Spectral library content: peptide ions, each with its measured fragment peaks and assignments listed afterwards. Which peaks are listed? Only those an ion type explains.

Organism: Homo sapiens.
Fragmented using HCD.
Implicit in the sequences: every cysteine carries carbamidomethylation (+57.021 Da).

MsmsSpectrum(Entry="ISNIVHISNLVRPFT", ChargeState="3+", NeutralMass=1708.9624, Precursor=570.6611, peak_list=[(120.07, 3, "y_1"), (120.08, 8, "immonium F"), (173.13, 34, "a_2"), (200.14, 15, "internal NI-CO"), (201.12, 23, "b_2"), (202.08, 29, "internal SN"), (223.16, 6, "internal HI-CO"), (228.13, 8, "internal NI"), (237.13, 23, "internal VH"), (251.15, 15, "internal HI"), (287.17, 4, "a_3"), (297.15, 4, "b_3-H2O"), (315.17, 40, "b_3"), (350.22, 6, "internal IVH"), (364.18, 14, "y_3"), (414.23, 5, "internal SNIV"), (464.26, 6, "internal NIVH"), (520.29, 17, "y_4"), (592.33, 37, "y_10++"), (619.35, 24, "y_5"), (641.86, 18, "y_11++"), (664.38, 25, "b_6"), (732.44, 5, "y_6"), (755.43, 23, "y_13++"), (790.43, 15, "y_14-NH3++"), (798.94, 68, "y_14++"), (846.49, 24, "y_7"), (847.48, 8, "b_8-NH3"), (933.52, 100, "y_8"), (1046.60, 65, "y_9"), (1183.65, 59, "y_10"), (1282.73, 16, "y_11")])
Estimated confidence: 0.99

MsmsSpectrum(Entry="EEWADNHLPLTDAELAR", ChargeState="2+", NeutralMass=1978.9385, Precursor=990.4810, peak_list=[(159.09, 6, "immonium W"), (175.12, 5, "y_1"), (187.14, 4, "internal LT-CO"), (215.14, 4, "internal LT"), (252.11, 2, "internal NH"), (259.09, 2, "b_2"), (359.24, 4, "y_3"), (365.19, 3, "internal NHL"), (427.16, 3, "b_3-H2O"), (445.17, 3, "b_3"), (559.32, 16, "y_5"), (674.34, 3, "y_6"), (675.35, 4, "y_12++"), (732.88, 2, "y_13++"), (745.28, 2, "b_6"), (768.40, 5, "y_14++"), (775.40, 4, "y_7"), (854.34, 8, "a_7"), (861.44, 8, "y_15++"), (864.32, 6, "b_7-H2O"), (882.34, 17, "b_7"), (977.41, 5, "b_8-H2O"), (978.40, 5, "b_8-NH3"), (981.47, 18, "precursor-H2O++"), (981.97, 23, "precursor-NH3++"), (985.53, 100, "y_9"), (995.42, 23, "b_8"), (1098.61, 22, "y_10"), (1235.67, 8, "y_11"), (1349.71, 4, "y_12"), (1421.63, 2, "b_12"), (1464.75, 5, "y_13"), (1535.78, 2, "y_14")])
Estimated confidence: 0.99

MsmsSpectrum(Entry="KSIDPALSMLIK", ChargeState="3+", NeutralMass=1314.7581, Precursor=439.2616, peak_list=[(104.05, 12, "immonium M"), (129.10, 34, "y_1-H2O"), (130.09, 17, "y_1-NH3"), (147.11, 34, "y_1"), (169.10, 8, "internal PA"), (173.13, 17, "internal SI-CO"), (187.14, 8, "y_3++"), (191.08, 5, "internal SM-CO"), (199.18, 8, "internal LI-CO"), (201.12, 14, "internal SI"), (213.09, 6, "internal DP"), (219.08, 18, "internal SM"), (227.18, 5, "internal LI"), (245.13, 6, "internal ML"), (260.20, 26, "y_2"), (271.15, 16, "b_5++"), (314.15, 6, "internal LSM-H2O"), (329.22, 7, "b_3"), (332.16, 35, "internal LSM"), (352.72, 5, "y_6++"), (373.28, 16, "y_3"), (426.24, 22, "b_4-H2O"), (444.25, 100, "b_4"), (504.32, 15, "y_4"), (541.30, 28, "b_5"), (591.35, 86, "y_5"), (594.33, 5, "b_6-H2O"), (612.34, 94, "b_6"), (686.43, 7, "y_6-H2O"), (704.44, 73, "y_6"), (725.43, 7, "b_7")])
Estimated confidence: 0.99

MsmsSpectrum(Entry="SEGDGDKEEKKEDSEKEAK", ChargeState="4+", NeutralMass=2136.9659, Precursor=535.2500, peak_list=[(147.11, 4, "y_1"), (189.09, 55, "a_2"), (199.07, 2, "b_2-H2O"), (217.08, 32, "b_2"), (218.15, 14, "y_2"), (274.10, 2, "b_3"), (345.10, 2, "internal GDGD"), (346.18, 4, "y_6++"), (475.29, 2, "y_4"), (481.23, 3, "y_17++++"), (513.49, 2, "y_18++++"), (526.61, 3, "y_13+++"), (530.75, 7, "precursor-H2O++++"), (531.00, 7, "precursor-NH3++++"), (532.27, 4, "y_9++"), (583.95, 13, "y_15+++"), (596.31, 4, "y_10++"), (622.30, 5, "y_16+++"), (640.96, 2, "b_17+++"), (641.30, 100, "y_17+++"), (684.31, 10, "y_18+++"), (691.36, 3, "y_6"), (724.31, 3, "b_13++"), (725.36, 3, "y_12++"), (789.39, 2, "y_13++"), (806.38, 2, "y_7"), (875.42, 2, "y_15++"), (917.41, 2, "y_8-H2O"), (935.43, 4, "y_8")])
Estimated confidence: 0.99

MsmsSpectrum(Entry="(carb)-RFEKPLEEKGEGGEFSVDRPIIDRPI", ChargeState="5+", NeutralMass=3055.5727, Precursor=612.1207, peak_list=[(211.14, 8, "y_2-H2O"), (229.15, 12, "y_2"), (340.19, 5, "internal PLE"), (347.18, 5, "b_2"), (351.19, 6, "b_5++"), (385.26, 16, "y_3"), (448.23, 8, "a_3"), (459.20, 6, "b_3-NH3"), (476.23, 22, "b_3"), (490.30, 25, "y_8++"), (500.28, 5, "y_4"), (543.94, 6, "b_14+++"), (547.82, 22, "y_9++"), (587.29, 20, "b_4-NH3"), (597.35, 34, "y_10++"), (600.83, 6, "b_9++"), (604.32, 29, "b_4"), (608.71, 9, "precursor-NH3^5"), (640.87, 100, "y_11++"), (662.35, 7, "y_18+++"), (693.85, 5, "b_11++"), (714.40, 55, "y_12++"), (742.37, 12, "b_13-NH3++"), (748.39, 5, "y_20+++"), (769.91, 5, "y_13-H2O++"), (778.93, 8, "y_13++"), (797.43, 5, "b_6-NH3"), (806.88, 11, "b_14-NH3++"), (815.39, 11, "b_14++"), (818.43, 6, "y_22+++"), (823.50, 23, "y_7"), (835.95, 18, "y_15++"), (900.48, 6, "y_16++"), (928.98, 18, "y_17++"), (1057.54, 8, "y_19++"), (1072.54, 5, "b_8")])
Estimated confidence: 0.99